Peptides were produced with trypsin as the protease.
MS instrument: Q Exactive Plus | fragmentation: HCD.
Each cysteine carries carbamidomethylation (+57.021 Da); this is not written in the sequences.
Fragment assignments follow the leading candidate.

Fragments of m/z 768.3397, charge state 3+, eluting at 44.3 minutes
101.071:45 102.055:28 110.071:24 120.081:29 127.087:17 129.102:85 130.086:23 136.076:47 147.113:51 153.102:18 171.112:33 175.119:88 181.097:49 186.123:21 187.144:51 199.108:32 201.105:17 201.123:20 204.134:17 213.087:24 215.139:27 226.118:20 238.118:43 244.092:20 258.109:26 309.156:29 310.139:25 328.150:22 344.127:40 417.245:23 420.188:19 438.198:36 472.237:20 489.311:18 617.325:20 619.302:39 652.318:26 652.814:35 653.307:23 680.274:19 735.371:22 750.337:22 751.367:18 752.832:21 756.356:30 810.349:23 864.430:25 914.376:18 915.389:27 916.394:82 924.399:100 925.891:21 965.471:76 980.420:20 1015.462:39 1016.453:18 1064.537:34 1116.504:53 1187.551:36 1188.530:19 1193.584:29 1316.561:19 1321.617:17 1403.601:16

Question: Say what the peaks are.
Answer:
mz,ion
175.119,y_1 +R
417.245,y_3 +LE
619.302,y_5 +SD
756.356,y_6 +H
916.394,y_7 +C
1015.462,y_8 +V
1116.504,y_9 +T
1187.551,y_10 +A
1403.601,y_12 +SE
752.832,y_13++ +T
810.349,y_14++ +D
924.399,y_16++ +PM
226.118,b_3 +AGP
915.389,y_16-H2O++
980.420,y_17-NH3++
309.156,b_4-H2O
438.198,b_5-H2O
101.071,a_2
310.139,internal-PTE-H2O
328.150,internal-PTE
344.127,internal-PMD
102.055,imm. E
110.071,imm. H

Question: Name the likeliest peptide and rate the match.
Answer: {"AGPTEPMDTSEATVCHSDLER": "confident"}
Probably mixed in: TLQEVTEMDSVKR (2+, m/z 768.39): b_2 215.139, b_4 472.237, y_4 489.311, y_8 965.471, y_9 1064.537, y_10 1193.584